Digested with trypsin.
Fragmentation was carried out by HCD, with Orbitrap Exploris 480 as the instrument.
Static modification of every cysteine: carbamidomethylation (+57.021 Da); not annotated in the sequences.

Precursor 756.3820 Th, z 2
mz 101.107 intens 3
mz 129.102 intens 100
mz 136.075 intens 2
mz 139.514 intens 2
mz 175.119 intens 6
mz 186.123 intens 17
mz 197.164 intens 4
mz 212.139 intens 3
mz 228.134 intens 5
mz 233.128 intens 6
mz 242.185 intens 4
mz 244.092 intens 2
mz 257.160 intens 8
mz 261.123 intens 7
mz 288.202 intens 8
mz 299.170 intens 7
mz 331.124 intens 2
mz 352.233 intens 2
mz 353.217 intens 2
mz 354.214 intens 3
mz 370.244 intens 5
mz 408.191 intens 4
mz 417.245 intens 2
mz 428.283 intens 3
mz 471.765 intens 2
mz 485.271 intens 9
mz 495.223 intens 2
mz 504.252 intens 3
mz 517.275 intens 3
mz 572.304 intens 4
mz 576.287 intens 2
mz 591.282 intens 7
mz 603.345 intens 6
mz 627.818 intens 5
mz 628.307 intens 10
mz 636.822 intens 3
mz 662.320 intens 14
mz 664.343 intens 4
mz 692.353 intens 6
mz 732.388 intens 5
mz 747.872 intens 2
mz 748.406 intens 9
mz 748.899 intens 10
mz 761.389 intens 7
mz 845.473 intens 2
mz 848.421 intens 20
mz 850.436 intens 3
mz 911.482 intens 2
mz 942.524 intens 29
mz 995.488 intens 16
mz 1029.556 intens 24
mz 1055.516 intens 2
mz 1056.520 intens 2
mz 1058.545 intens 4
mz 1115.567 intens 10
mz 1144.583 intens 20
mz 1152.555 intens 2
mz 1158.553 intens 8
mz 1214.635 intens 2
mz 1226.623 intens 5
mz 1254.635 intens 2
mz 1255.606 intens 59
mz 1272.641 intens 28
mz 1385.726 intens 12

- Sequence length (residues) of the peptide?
  A total of 16 residues.

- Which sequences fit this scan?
  AGKPYFSVASGGGTGR
P(correct): 99%

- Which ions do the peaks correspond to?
  175.119 -> y1; 504.252 -> y6; 591.282 -> y7; 662.320 -> y8; 761.389 -> y9; 848.421 -> y10; 995.488 -> y11; 1158.553 -> y12; 1255.606 -> y13; 628.307 -> y13^2; 692.353 -> y14^2; 257.160 -> b3; 354.214 -> b4; 517.275 -> b5; 664.343 -> b6; 850.436 -> b8; 747.872 -> parent-17^2; 408.191 -> internal PYF; 495.223 -> internal PYFS; 101.107 -> imm(K); 136.075 -> imm(Y)

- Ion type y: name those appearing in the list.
  y1, y6, y7, y8, y9, y10, y11, y12, y13 and y14.

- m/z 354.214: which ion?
  At m/z 354.214: b4, corresponding to the first 4 residues (AGKP), charge 1+.